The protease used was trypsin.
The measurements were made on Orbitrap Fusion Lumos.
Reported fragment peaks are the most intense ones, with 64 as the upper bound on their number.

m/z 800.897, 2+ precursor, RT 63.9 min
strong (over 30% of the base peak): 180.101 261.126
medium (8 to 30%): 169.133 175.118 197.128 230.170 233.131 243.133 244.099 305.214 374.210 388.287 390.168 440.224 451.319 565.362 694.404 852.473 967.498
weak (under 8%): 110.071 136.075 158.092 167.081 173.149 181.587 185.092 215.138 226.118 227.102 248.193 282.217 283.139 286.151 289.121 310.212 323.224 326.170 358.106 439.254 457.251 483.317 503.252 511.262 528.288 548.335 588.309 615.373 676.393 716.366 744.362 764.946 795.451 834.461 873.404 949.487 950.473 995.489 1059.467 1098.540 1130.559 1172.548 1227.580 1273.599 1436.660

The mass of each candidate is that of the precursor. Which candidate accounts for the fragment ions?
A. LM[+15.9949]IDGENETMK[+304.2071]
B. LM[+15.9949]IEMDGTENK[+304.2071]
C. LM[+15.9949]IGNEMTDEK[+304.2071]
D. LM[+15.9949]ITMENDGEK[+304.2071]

B; LM[+15.9949]IEMDGTENK[+304.2071].

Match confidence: 0.99
Fragment ions:
m/z 197.128: b2-CH4SO
m/z 233.131: a2
m/z 261.126: b2
m/z 305.214: tag ion
m/z 310.212: b3-CH4SO
m/z 374.210: b3
m/z 390.168: internal-M[+15.9949]IE
m/z 439.254: b4-CH4SO
m/z 451.319: y1
m/z 503.252: b4
m/z 548.335: y2-NH3
m/z 565.362: y2
m/z 676.393: y3-H2O
m/z 694.404: y3
m/z 795.451: y4
m/z 834.461: y5-H2O
m/z 852.473: y5
m/z 949.487: y6-H2O
m/z 950.473: y6-NH3
m/z 967.498: y6
m/z 1098.540: y7
m/z 1227.580: y8